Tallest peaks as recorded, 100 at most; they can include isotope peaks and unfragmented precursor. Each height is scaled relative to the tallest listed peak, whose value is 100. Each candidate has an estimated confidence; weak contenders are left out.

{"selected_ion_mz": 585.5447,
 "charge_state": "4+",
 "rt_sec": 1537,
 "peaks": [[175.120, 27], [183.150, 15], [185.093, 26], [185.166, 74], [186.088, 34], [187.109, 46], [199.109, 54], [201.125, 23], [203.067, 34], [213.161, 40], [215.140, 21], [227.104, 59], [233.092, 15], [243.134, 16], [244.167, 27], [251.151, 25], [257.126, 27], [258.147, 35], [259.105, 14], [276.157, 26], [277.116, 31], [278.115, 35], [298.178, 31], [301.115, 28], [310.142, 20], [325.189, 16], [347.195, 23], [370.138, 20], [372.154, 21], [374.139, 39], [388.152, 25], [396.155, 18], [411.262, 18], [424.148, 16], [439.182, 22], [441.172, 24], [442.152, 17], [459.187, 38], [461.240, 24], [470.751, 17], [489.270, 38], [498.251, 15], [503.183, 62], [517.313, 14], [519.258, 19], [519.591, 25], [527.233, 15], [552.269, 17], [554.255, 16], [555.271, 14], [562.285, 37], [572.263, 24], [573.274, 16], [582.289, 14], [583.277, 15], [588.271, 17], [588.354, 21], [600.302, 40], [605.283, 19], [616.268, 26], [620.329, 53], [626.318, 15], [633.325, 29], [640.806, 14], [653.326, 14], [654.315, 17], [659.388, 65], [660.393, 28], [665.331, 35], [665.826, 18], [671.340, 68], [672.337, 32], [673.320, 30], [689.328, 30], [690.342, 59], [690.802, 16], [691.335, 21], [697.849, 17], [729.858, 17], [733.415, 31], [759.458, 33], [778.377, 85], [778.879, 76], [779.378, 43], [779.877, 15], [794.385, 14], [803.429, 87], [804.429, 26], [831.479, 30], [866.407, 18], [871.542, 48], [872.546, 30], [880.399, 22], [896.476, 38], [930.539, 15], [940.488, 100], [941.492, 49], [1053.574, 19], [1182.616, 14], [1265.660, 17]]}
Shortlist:
- LVSDGQALPEM(+15.99)EIHLQTNAEK, very high
Elemental formula: C99H163N27O36S | Theoretical neutral mass: 2338.1475 Da | Error: +0.9 ppm | Source protein: Heat shock protein 75 kDa, mitochondrial (TRAP1, Q12931) | Residues: 131-151 | Taxon: Homo sapiens | Residues whose order the peaks leave open: L1-V2, S3-Q6, E20-K21
What each peak is: 940.488 y8+, 803.429 y7+, 778.377 y13++, 778.879 y13++ iso1, 185.166 a2+, 671.340 b7+, 503.183 int(PEM(+15.99)E), 690.342 y6+, 941.492 y8+ iso1, 779.378 y13++ iso2, 213.161 b2+, 600.302 b6+, 374.139 int(PEM(+15.99)), 562.285 y5+, 665.331 y11++, 258.147 y2-H2O+, 672.337 b7+ iso1, 673.320 y6-NH3+, 301.115 int(DGQ), 257.126 int(GQA), 804.429 y7+ iso1, 616.268 int(PEM(+15.99)EI), 276.157 y2+, 519.591 y13+++ iso1, 461.240 y4+, 347.195 y3+, 372.154 int(DGQA), 519.258 y13+++, 1053.574 y9+, 729.858 y12++, 654.315 b7-NH3+, 697.849 y12-CH4SO++, 1265.660 y11-CH4SO+, 470.751 y8++, 779.877 y13++ iso3, 527.233 int(M(+15.99)EIH), 583.277 b6-NH3+, 1182.616 y10+, 582.289 b6-H2O+, 653.326 b7-H2O+

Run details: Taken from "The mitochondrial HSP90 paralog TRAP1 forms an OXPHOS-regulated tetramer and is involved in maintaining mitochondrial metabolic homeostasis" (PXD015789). The sample was sourced from Homo sapiens. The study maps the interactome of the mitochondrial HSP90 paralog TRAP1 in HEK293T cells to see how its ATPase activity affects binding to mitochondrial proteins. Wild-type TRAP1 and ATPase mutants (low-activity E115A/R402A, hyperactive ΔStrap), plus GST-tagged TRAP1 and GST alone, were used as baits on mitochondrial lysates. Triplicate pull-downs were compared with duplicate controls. Sample conditions: strain: HEK293T; material: mitochondrial lysate pull-down; treatment: bait: TRAP1 wild type. The sample was digested using trypsin. Mass spectrometer: Q Exactive. Fragmentation method: HCD.